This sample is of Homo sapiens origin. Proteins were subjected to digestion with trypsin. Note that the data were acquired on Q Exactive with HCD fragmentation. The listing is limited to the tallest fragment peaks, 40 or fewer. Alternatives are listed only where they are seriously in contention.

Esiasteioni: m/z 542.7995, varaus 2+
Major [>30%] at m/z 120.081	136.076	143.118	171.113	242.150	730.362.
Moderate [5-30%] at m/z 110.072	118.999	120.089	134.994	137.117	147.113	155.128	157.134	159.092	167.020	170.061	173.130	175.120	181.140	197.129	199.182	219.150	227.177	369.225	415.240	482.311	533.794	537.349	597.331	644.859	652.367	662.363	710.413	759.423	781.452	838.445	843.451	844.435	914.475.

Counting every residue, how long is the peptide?
The peptide has 9 residues.

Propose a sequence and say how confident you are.
GLALWEAYR(+6), near certain, 99%

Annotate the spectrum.
| m/z | ion |
|---|---|
| 181.140 | y(1) +R(+6) |
| 415.240 | y(3) +AY |
| 730.362 | y(5) +WE |
| 843.451 | y(6) +L |
| 171.113 | b(2) +GL |
| 242.150 | b(3) +A |
| 143.118 | a(2) |
| 533.794 | precursor-H2O²⁺ |
| 136.076 | imm. Y |
| 159.092 | imm. W |

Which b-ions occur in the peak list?
b2 and b3.

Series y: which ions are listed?
y1, y3, y5 and y6.